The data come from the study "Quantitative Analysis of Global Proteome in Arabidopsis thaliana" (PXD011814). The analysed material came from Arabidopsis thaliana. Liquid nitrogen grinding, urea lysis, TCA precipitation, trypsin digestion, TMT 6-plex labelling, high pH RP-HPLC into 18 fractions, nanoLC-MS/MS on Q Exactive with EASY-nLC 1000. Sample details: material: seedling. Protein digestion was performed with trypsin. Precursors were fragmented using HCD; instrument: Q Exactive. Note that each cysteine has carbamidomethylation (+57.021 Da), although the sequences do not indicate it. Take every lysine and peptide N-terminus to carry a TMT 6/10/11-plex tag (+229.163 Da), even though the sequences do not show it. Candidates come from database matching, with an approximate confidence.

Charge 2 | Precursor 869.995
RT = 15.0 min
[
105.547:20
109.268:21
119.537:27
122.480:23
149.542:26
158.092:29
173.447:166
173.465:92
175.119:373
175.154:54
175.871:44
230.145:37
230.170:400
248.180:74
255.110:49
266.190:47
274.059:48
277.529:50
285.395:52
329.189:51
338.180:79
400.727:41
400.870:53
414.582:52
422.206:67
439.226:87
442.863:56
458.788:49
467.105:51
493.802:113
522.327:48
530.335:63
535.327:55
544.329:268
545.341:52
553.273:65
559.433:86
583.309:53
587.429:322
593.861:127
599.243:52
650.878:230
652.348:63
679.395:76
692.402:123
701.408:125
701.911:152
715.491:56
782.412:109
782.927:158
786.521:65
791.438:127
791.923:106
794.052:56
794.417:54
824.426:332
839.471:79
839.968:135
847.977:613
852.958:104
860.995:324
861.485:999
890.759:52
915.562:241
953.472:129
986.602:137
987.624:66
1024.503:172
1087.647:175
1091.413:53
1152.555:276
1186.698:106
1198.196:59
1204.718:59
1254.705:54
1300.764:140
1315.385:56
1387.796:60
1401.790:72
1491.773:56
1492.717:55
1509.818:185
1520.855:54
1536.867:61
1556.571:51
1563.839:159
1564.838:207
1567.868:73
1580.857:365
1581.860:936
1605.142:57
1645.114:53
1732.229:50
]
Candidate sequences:
1) KQAEATVNTYR: firm, 99%
Modified residues: only the fixed ones
Chemical formula: C70[13C]8H129N19[15N]2O23
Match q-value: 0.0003
Measured neutral mass: 1737.975 Da
Residues whose order the peaks leave open: none
Interpreted peaks:
158.092	y1-NH3
175.119	y1
230.170	whole tag
338.180	y2
422.206	y3-NH3
439.226	y3
493.802	b5++
535.327	b6-H2O++
544.329	b6++
553.273	y4
559.433	a1
587.429	b1
593.861	b7++
650.878	b8++
652.348	y5
692.402	b9-H2O++
701.408	b9++
701.911	b9++ isotope
715.491	b2
782.927	b10++
786.521	b3
824.426	y7
860.995	prec-H2O++
861.485	prec-NH3++
915.562	b4
953.472	y8
986.602	b5
1024.503	y9
1087.647	b6
1152.555	y10
1186.698	b7
1300.764	b8
1401.790	b9